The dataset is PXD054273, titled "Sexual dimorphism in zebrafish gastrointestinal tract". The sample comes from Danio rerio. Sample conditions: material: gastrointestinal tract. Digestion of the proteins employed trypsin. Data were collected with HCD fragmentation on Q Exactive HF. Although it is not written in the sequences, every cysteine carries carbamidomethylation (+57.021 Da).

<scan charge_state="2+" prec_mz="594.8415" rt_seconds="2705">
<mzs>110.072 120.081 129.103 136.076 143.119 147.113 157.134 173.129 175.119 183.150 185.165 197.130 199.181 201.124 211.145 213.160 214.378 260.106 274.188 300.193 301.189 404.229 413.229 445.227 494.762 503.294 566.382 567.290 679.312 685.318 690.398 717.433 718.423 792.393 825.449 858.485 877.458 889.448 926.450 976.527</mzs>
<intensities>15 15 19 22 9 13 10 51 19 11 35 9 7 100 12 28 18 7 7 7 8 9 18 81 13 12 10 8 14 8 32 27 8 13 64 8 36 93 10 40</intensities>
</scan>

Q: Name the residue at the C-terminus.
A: Arginine [R].

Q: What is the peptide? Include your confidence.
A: IVVCTLVTAGR
Conf.: very high

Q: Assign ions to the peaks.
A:
  175.119 y1
  185.165 a2
  213.160 b2
  404.229 y4
  503.294 y5
  717.433 y7
  877.458 y8
  976.527 y9

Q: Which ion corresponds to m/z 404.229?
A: Identity of m/z 404.229: y4 - the last 4 residues (TAGR), charge 1+.

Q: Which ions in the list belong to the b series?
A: b2.